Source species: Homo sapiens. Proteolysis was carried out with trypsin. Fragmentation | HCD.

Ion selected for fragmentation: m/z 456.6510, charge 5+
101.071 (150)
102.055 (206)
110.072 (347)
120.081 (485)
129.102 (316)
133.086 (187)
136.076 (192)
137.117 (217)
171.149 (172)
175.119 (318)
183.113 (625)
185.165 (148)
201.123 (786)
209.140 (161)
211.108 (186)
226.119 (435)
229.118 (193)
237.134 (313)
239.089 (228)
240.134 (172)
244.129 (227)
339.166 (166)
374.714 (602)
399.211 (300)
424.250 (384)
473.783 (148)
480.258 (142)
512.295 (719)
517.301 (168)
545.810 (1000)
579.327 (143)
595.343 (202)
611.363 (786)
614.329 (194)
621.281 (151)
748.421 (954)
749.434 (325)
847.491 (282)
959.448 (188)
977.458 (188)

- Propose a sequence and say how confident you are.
  EVQKFTEDLVGSVVHVLSHR
ID confidence: 0.99

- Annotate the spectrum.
  Q immonium 101.071 | a1 102.055 | H immonium 110.072 | F immonium 120.081 | y1 175.119 | a2 201.123 | internal VH-CO 209.140 | b2-H2O 211.108 | internal VGS-H2O 226.119 | b2 229.118 | internal VH 237.134 | internal VGS 244.129 | b3-H2O 339.166 | y6++ 374.714 | y3 399.211 | y7++ 424.250 | y8++ 473.783 | y4 512.295 | y9++ 517.301 | y10++ 545.810 | y11++ 595.343 | y5 611.363 | b5-H2O 614.329 | y6 748.421 | y7 847.491 | b8-H2O 959.448 | b8 977.458

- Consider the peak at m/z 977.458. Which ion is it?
  That peak, m/z 977.458, is b8: the first 8 residues (EVQKFTED), charge 1+.

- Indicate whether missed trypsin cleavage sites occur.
  After K4; 1 in total.

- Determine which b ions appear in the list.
  b2 and b8.

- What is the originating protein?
  MTOR-associated protein MEAK7 (MEAK7, Q6P9B6), residues 125 to 144.